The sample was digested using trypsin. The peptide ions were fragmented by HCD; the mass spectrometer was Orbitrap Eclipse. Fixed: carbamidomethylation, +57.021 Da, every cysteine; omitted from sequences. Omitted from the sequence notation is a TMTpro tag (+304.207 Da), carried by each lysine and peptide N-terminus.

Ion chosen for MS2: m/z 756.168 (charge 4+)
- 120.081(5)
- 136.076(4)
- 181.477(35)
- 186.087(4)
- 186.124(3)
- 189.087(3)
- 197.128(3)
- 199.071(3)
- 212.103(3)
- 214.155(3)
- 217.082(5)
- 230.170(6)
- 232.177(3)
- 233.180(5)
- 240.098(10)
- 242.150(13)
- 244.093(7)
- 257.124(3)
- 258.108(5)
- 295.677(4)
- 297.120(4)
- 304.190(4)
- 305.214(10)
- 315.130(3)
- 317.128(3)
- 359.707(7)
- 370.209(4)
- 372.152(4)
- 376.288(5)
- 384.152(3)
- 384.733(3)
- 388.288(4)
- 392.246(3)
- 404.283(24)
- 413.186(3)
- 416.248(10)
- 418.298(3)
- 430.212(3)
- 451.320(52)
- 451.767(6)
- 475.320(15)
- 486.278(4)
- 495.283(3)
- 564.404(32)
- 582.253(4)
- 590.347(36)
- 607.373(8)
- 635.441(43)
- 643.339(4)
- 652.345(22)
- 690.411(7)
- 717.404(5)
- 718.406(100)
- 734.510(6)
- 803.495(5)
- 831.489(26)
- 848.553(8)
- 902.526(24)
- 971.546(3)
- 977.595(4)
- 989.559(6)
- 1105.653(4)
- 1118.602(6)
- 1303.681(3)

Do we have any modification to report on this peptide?
The answer is no.

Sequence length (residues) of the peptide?
Residues: 22.

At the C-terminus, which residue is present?
Lysine (K)

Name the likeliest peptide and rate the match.
VADQIASEQGMLQLQQENVALK
Reliability: 99%

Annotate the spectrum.
  186.087 int QG
  189.087 int SE-28
  199.071 int SE-18
  214.155 int QI-28
  217.082 int SE
  240.098 int EQ-18
  242.150 int QI
  244.093 int DQ
  257.124 int QQ
  258.108 int EQ
  305.214 intact tag
  315.130 int ADQ
  317.128 int QGM
  370.209 int QLQ
  372.152 int QEN
  376.288 a1
  404.283 b1
  430.212 int QGML
  451.320 y1
  475.320 b2
  486.278 int MLQL
  564.404 y2
  590.347 b3
  635.441 y3
  690.411 a4
  718.406 b4
  734.510 y4
  803.495 a5
  831.489 b5
  848.553 y5
  902.526 b6
  971.546 b7-18
  977.595 y6
  989.559 b7
  1105.653 y7
  1118.602 b8
  1303.681 b10